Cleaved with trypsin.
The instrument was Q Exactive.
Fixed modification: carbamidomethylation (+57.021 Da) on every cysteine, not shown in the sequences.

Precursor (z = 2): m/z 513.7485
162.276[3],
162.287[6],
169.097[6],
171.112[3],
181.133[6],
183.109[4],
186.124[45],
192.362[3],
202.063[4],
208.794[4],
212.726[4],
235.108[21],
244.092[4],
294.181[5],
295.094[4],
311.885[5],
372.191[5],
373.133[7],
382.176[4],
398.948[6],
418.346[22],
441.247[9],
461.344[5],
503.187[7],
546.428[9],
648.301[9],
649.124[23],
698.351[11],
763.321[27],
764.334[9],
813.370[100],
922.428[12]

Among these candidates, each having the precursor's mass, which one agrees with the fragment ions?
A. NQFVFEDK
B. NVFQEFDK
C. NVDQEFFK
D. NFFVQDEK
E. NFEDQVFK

Candidate C, NVDQEFFK. The b and y ions that match come to 0 for A, 1 for B, 4 for C, 0 for D and 1 for E.

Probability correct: 0.95
Assignments:
* 186.124 = a2+
* 244.092 = internal DQ
* 294.181 = y2+
* 373.133 = internal DQE
* 441.247 = y3+
* 698.351 = y5+
* 813.370 = y6+